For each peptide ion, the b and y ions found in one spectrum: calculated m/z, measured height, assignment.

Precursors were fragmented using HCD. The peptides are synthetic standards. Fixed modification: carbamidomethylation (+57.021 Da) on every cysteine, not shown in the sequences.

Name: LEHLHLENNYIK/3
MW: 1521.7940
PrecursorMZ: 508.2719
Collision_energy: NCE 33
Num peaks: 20
147.113 999 y1
243.134 313 b2
260.197 246 y2
315.672 138 b5^2
380.193 408 b3
436.735 186 b7^2
493.277 169 b4
493.756 178 b8^2
515.769 229 y8^2
550.778 579 b9^2
572.311 266 y9^2
630.336 316 b5
632.309 341 b10^2
640.841 699 y10^2
651.346 197 y5
705.362 282 y11^2
780.389 359 y6
893.473 242 y7
1030.532 320 y8
1143.616 143 y9

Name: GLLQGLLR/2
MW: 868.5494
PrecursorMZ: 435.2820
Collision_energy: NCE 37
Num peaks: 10
171.113 321 b2
175.119 453 y1
284.197 92 b3
288.203 127 y2
293.687 5 y5^2
401.287 66 y3
412.255 41 b4
458.309 999 y4
586.367 895 y5
699.451 596 y6

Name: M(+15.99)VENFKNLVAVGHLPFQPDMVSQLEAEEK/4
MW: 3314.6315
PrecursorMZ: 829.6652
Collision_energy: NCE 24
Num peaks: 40
147.113 19 y1
247.111 16 b2
276.155 33 y2
405.198 18 y3
423.714 20 y7^2
467.230 90 y8^2
476.235 103 y4
496.747 55 b8^2
516.764 21 y9^2
546.281 61 b9^2
581.800 81 b10^2
582.284 31 y10^2
604.987 19 b16^3
605.278 171 y5
631.334 18 b11^2
647.673 163 b17^3
688.324 400 y12^2
718.362 308 y6
718.366 308 b19^3
718.689 111 y19^3
728.374 24 b13^2
752.353 20 y13^2
784.916 190 b14^2
824.080 105 b22^3
833.443 18 b15^2
846.420 130 y7
904.461 52 b24^3
906.977 282 b16^2
933.452 673 y8
971.006 999 b17^2
992.487 31 b8
1032.521 212 y9
1077.046 415 b19^2
1077.530 420 y19^2
1142.566 321 b20^2
1162.583 26 y21^2
1162.593 26 b10
1163.561 109 y10
1192.100 88 b21^2
1375.641 206 y12

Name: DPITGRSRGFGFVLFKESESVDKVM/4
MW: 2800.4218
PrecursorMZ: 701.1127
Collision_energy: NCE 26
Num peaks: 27
150.058 843 y1
249.127 531 y2
326.171 46 b3
377.222 102 y3
492.249 105 y4
512.237 60 y9^2
553.288 49 y14^3
576.284 102 y10^2
591.317 102 y5
636.676 312 b17^3
640.341 53 b6
646.331 153 b12^2
665.686 202 b18^3
678.349 336 y6
695.865 193 b13^2
708.701 208 b19^3
737.711 60 b20^3
752.407 338 b14^2
770.734 433 b21^3
807.392 92 y7
809.076 699 b22^3
825.941 509 b15^2
851.775 999 b23^3
884.798 283 b24^3
889.989 191 b16^2
894.424 164 y8
1023.466 98 y9

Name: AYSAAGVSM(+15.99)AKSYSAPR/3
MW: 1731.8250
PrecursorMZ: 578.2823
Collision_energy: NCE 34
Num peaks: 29
175.119 106 y1
235.108 644 b2
272.172 209 y2
297.156 41 y5^2
322.140 244 b3
343.209 110 y3
393.177 44 b4
404.719 55 y7^2
430.241 239 y4
440.238 63 y8^2
464.214 26 b5
513.755 114 y9^2
527.255 29 b11^2
557.271 780 y10^2
593.304 282 y5
606.806 180 y11^2
635.316 929 y12^2
670.835 912 y13^2
680.336 999 y6
706.354 395 y14^2
749.870 901 y15^2
808.431 486 y7
831.401 18 y16^2
879.468 511 y8
1026.504 116 y9
1113.536 307 y10
1212.604 33 y11
1269.626 40 y12
1340.663 16 y13

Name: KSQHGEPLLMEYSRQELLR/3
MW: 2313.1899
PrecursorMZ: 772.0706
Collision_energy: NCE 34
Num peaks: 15
175.119 999 y1
216.134 55 b2
288.203 171 y2
344.193 62 b3
401.287 151 y3
481.252 136 b4
495.772 77 b9^2
532.796 93 y8^2
667.316 90 b6
719.380 130 y11^2
824.448 862 y13^2
888.969 188 y14^2
917.480 872 y15^2
986.009 405 y16^2
1093.555 152 y18^2

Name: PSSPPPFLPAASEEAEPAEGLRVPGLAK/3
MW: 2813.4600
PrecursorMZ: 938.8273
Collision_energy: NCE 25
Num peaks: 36
147.113 71 y1
185.092 256 b2
218.150 63 y2
272.124 286 b3
369.177 169 b4
455.795 61 y9^2
466.230 80 b5
485.308 190 y5
563.282 11 b6
584.377 32 y6
604.362 414 y12^2
668.883 42 y13^2
704.401 78 y14^2
710.351 90 b7
740.478 22 y7
768.923 38 y15^2
823.435 396 b8
833.444 32 y16^2
876.960 57 y17^2
910.583 36 y9
912.479 52 y18^2
947.997 24 y19^2
996.523 999 y20^2
1053.066 131 y21^2
1062.562 31 b11
1110.663 17 y11
1126.600 48 y22^2
1165.587 54 b23^2
1175.126 541 y23^2
1207.716 239 y12
1223.652 981 y24^2
1272.179 400 y25^2
1315.695 143 y26^2
1334.684 35 b27^2
1359.211 75 y27^2
1607.759 39 b16

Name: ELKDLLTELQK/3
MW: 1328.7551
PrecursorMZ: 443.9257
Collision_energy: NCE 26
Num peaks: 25
147.113 62 y1
194.631 4 y3^2
243.134 14 b2
259.153 10 y4^2
275.171 71 y2
300.174 5 b5^2
309.676 173 y5^2
356.716 8 b6^2
366.219 26 y6^2
388.255 255 y3
407.239 6 b7^2
471.761 4 b8^2
480.274 4 y8^2
486.256 30 b4
517.298 323 y4
544.322 43 y9^2
599.340 265 b5
600.864 11 y10^2
618.346 999 y5
712.424 58 b6
731.430 38 y6
813.472 7 b7
844.514 2 y7
942.514 7 b8
959.541 5 y8

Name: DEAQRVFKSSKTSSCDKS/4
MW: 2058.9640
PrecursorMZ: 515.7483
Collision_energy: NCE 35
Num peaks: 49
106.050 499 y1
175.090 10 y3^2
234.145 246 y2
245.077 944 b2
255.105 10 y4^2
298.621 15 y5^2
300.640 156 b5^2
316.114 76 b3
342.137 29 y6^2
349.172 83 y3
350.175 44 b6^2
392.661 28 y7^2
405.528 30 y11^3
426.226 6 b11^3
444.173 12 b4
454.550 43 y12^3
456.708 72 y8^2
459.909 77 b12^3
487.573 10 y13^3
488.920 31 b13^3
500.224 87 y9^2
509.202 119 y4
517.930 14 b14^3
531.272 48 b9^2
539.607 74 y14^3
543.740 257 y10^2
574.788 28 b10^2
582.293 225 y15^3
596.234 185 y5
605.972 999 y16^3
607.788 168 y11^2
609.616 159 b16^3
638.836 158 b11^2
648.986 76 y17^3
652.314 111 b17^3
681.322 85 y12^2
683.266 158 y6
689.360 40 b12^2
699.342 100 b6
730.856 17 y13^2
776.392 15 b14^2
784.314 117 y7
846.410 64 b7
856.407 43 b15^2
912.409 18 y8
913.921 46 b16^2
974.505 17 b8
999.441 16 y9
1086.473 22 y10

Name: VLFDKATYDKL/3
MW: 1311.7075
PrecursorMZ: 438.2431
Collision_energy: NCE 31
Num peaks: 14
132.102 315 y1
213.160 628 b2
260.197 984 y2
375.224 482 y3
419.737 366 y7^2
477.251 297 y8^2
538.287 337 y4
550.785 999 y9^2
607.327 355 y10^2
639.335 696 y5
710.372 856 y6
838.467 463 y7
953.494 713 y8
1100.562 113 y9

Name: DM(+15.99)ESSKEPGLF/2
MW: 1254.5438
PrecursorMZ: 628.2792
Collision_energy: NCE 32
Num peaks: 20
166.086 999 y1
263.070 797 b2
279.170 256 y2
336.192 25 y3
392.112 301 b3
412.161 24 b7^2
433.245 864 y4
460.687 29 b8^2
479.144 108 b4
489.198 89 b9^2
545.740 64 b10^2
566.176 33 b5
690.382 94 y6
694.271 55 b6
777.414 190 y7
823.314 297 b7
864.446 263 y8
977.388 422 b9
993.489 286 y9
1090.472 160 b10

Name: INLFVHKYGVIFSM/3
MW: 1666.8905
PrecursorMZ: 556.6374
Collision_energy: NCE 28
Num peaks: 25
150.058 999 y1
228.134 706 b2
237.090 832 y2
341.218 200 b3
384.159 88 y3
488.287 46 b4
536.801 34 b9^2
541.279 31 y9^2
586.335 122 b10^2
587.355 62 b5
590.813 37 y10^2
642.877 93 b11^2
664.347 86 y11^2
716.411 46 b12^2
720.889 134 y12^2
724.414 53 b6
759.927 30 b13^2
777.911 229 y13^2
852.509 16 b7
1015.572 24 b8
1072.594 15 b9
1081.550 68 y9
1171.662 89 b10
1180.618 31 y10
1284.746 23 b11

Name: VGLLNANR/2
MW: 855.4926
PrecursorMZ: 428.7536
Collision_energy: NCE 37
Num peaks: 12
157.097 230 b2
175.119 323 y1
270.181 145 b3
289.162 95 y2
294.167 9 y5^2
360.199 224 y3
383.265 4 b4
474.242 999 y4
587.326 932 y5
682.388 3 b7
700.410 194 y6
757.432 845 y7